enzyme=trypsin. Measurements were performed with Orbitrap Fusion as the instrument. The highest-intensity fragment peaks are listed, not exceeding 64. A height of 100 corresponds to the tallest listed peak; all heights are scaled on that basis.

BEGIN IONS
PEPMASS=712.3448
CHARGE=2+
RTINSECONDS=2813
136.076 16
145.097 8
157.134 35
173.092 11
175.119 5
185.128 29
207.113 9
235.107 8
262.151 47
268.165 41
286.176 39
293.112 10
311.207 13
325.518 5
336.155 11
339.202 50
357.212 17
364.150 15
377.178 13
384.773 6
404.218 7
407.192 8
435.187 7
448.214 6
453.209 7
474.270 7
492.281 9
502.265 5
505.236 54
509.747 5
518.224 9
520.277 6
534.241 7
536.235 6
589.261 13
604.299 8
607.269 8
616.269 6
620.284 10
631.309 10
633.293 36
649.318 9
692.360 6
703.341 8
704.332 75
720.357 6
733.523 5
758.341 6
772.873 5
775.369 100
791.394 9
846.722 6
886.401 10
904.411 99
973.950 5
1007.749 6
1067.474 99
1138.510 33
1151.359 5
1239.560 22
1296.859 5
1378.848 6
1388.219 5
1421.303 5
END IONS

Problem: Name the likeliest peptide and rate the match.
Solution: ALTAYEAAQGADSR
P(correct): 0.99

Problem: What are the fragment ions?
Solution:
- 175.119: y1
- 262.151: y2
- 377.178: y3
- 448.214: y4
- 505.236: y5
- 633.293: y6
- 704.332: y7
- 775.369: y8
- 904.411: y9
- 1067.474: y10
- 534.241: y10(2+)
- 1138.510: y11
- 1239.560: y12
- 620.284: y12(2+)
- 185.128: b2
- 286.176: b3
- 357.212: b4
- 520.277: b5
- 649.318: b6
- 720.357: b7
- 791.394: b8
- 616.269: y6-NH3
- 758.341: y8-NH3
- 886.401: y9-H2O
- 268.165: b3-H2O
- 339.202: b4-H2O
- 502.265: b5-H2O
- 631.309: b6-H2O
- 157.134: a2
- 492.281: a5
- 692.360: a7
- 703.341: parent-H2O(2+)
- 145.097: internal TA-CO
- 173.092: internal TA
- 207.113: internal AY-CO
- 235.107: internal AY
- 293.112: internal YE
- 336.155: internal TAY
- 364.150: internal AYE
- 435.187: internal AYEA
- 136.076: immonium Y

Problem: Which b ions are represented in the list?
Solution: b2, b3, b4, b5, b6, b7 and b8.

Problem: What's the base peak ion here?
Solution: m/z 775.369 is due to y8, that is, the last 8 residues (AAQGADSR), charge 1+.

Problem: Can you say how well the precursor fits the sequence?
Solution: Calculation gives m/z 712.3442, hence an error of +0.8 ppm.

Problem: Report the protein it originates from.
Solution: Uncharacterized protein (CHLRE_12g495250v5, A0A2K3D212), residues 490 to 503.